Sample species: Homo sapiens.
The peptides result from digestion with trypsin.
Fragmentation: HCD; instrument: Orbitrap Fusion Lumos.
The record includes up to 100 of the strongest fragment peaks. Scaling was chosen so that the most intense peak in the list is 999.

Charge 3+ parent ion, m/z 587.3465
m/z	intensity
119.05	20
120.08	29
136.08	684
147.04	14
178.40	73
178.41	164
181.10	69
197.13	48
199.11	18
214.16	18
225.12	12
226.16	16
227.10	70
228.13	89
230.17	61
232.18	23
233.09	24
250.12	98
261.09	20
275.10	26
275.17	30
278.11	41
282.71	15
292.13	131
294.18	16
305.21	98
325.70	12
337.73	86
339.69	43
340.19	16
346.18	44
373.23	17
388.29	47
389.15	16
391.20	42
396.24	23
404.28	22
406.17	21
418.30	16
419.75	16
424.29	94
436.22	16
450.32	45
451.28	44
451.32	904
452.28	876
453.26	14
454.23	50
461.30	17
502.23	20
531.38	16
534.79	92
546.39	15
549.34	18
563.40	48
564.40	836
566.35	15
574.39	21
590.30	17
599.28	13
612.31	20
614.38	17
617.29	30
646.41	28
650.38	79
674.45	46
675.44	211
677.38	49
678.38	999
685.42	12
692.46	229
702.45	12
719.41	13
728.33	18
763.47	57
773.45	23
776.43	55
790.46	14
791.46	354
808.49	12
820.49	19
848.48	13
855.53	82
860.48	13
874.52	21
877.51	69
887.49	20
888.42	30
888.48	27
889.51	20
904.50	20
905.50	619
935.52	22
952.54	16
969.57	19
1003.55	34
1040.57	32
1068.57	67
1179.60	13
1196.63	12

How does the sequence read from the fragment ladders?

Precursor m/z 587.3465 at 3+ works out to 1759.018 Da neutral mass.

y ladder as read from the C-terminus, with water plus a proton (19.018) as the base:
y1 451.32: +432.30 = K(+304.21)
y2 564.40: +113.08 = L/I
y3 692.46: +128.06 = Q
y4 855.53: +163.07 = Y
y5 969.57: +114.04 = N
MH+ minus the last y ion: 790.45 = an unread stretch

b series, read from the N-terminus, starting from a proton (1.007):
b1 452.28: +451.27 = F with the terminal +304.21
b2 549.34: +97.06 = P
b3 678.38: +129.04 = E
b4 791.46: +113.08 = L/I
b5 905.50: +114.04 = N
b6 1068.57: +163.07 = Y
b7 1196.63: +128.06 = Q
Step from the last b ion to MH+ less water: 545.38 = a mass that would fit K(+304.21) + L/I

The peptide matched here is (+304.21)-FPELNYQLK(+304.21); its mass is calculated as 1759.017 Da. Note that the steps do not separate L from I.

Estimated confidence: 99%
Annotation:
| m/z | ion |
|---|---|
| 120.08 | immonium F |
| 136.08 | immonium Y |
| 199.11 | internal PE-CO |
| 226.16 | y1++ |
| 227.10 | internal PE |
| 228.13 | internal LN |
| 250.12 | internal NY-CO |
| 278.11 | internal NY |
| 282.71 | y2++ |
| 292.13 | internal YQ |
| 305.21 | cleaved tag |
| 340.19 | internal PEL |
| 391.20 | internal LNY |
| 406.17 | internal NYQ |
| 419.75 | y4-NH3++ |
| 424.29 | a1 |
| 451.32 | y1 |
| 452.28 | b1 |
| 454.23 | internal PELN |
| 546.39 | y2-H2O |
| 549.34 | b2 |
| 564.40 | y2 |
| 617.29 | internal PELNY |
| 650.38 | a3 |
| 674.45 | y3-H2O |
| 675.44 | y3-NH3 |
| 678.38 | b3 |
| 692.46 | y3 |
| 763.47 | a4 |
| 773.45 | b4-H2O |
| 791.46 | b4 |
| 855.53 | y4 |
| 877.51 | a5 |
| 887.49 | b5-H2O |
| 888.48 | b5-NH3 |
| 905.50 | b5 |
| 952.54 | y5-NH3 |
| 969.57 | y5 |
| 1040.57 | a6 |
| 1068.57 | b6 |
| 1179.60 | b7-NH3 |
| 1196.63 | b7 |